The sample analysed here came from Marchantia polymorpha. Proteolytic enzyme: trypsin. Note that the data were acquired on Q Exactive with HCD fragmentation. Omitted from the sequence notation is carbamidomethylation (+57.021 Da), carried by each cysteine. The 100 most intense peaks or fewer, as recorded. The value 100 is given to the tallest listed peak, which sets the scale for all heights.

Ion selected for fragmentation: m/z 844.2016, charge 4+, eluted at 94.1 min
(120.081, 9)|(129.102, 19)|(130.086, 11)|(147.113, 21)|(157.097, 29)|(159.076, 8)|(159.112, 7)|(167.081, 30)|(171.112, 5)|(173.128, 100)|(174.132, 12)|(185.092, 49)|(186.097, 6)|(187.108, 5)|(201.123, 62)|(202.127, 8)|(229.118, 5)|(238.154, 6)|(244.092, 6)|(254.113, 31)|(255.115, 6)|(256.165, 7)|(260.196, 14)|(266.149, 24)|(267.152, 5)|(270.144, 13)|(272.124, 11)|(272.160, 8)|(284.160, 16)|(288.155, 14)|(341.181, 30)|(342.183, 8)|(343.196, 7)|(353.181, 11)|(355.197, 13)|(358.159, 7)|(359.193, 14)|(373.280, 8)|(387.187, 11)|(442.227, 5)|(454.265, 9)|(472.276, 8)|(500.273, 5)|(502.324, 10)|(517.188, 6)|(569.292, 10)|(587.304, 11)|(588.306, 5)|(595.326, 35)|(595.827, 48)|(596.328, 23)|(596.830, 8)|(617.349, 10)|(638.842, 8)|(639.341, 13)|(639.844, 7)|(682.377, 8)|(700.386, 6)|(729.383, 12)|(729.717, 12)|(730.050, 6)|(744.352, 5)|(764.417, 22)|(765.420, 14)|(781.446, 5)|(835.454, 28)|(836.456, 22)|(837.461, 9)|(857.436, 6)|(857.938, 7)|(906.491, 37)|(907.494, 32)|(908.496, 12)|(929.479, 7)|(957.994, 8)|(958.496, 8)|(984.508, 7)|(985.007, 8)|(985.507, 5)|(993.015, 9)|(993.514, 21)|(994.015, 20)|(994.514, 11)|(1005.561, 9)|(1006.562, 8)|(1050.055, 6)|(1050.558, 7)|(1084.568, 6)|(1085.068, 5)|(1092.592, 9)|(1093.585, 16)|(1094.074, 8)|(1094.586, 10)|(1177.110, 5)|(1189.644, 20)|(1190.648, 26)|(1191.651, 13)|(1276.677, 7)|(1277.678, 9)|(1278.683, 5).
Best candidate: SISALDLVKENAKVDSADGAISPSVAAFDELLK [near certain, 99%]
Molecular formula: C148H245N37O52
Calculated mass: 3372.7664 Da
Precursor mass error: +3.2 ppm
Intensity explained: 86%
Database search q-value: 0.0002
Taxon: Marchantia polymorpha
Measured neutral mass: 3372.777 Da
Residues whose order the peaks leave open: S1-I2, V8-A20
Matched peaks:
120.08 → imm(F)
129.10 → y1-H2O
130.09 → y1-NH3
147.11 → y1
157.10 → SP-CO internal
159.08 → SA internal
159.11 → SV-CO internal
167.08 → SP-H2O internal
171.11 → VA internal
173.13 → a2
174.13 → a2 M+1
185.09 → SP internal
186.10 → SP internal M+1
187.11 → SV internal
201.12 → b2
202.13 → b2 M+1
229.12 → LD internal
244.09 → EN internal
254.11 → SPS-H2O internal
255.12 → SPS-H2O internal M+1
260.20 → y2
266.15 → PSV-H2O internal
267.15 → PSV-H2O internal M+1
270.14 → b3-H2O
272.12 → SPS internal
272.16 → ISA internal
284.16 → PSV internal
288.16 → b3
341.18 → b4-H2O
342.18 → b4-H2O M+1
343.20 → KVD internal
355.20 → PSVA internal
358.16 → DEL internal
359.19 → b4
373.28 → y3
387.19 → SALD internal
454.27 → b5-H2O
472.28 → b5
502.32 → y4
569.29 → b6-H2O
587.30 → b6
588.31 → b6 M+1
595.33 → y11²⁺
595.83 → y11²⁺ M+1
596.33 → y11²⁺ M+2
596.83 → y11²⁺ M+3
617.35 → y5
638.84 → y12²⁺
639.34 → y12²⁺ M+1
639.84 → y12²⁺ M+2
682.38 → b7-H2O
700.39 → b7
764.42 → y6
765.42 → y6 M+1
781.45 → b8-H2O
835.45 → y7
836.46 → y7 M+1
837.46 → y7 M+2
906.49 → y8
907.49 → y8 M+1
908.50 → y8 M+2
993.02 → b20²⁺
993.51 → b20²⁺ M+1
994.02 → b20²⁺ M+2
994.51 → b20²⁺ M+3
1005.56 → y9
1006.56 → y9 M+1
1092.59 → y10
1189.64 → y11
1190.65 → y11 M+1
1191.65 → y11 M+2
1276.68 → y12
1277.68 → y12 M+1
1278.68 → y12 M+2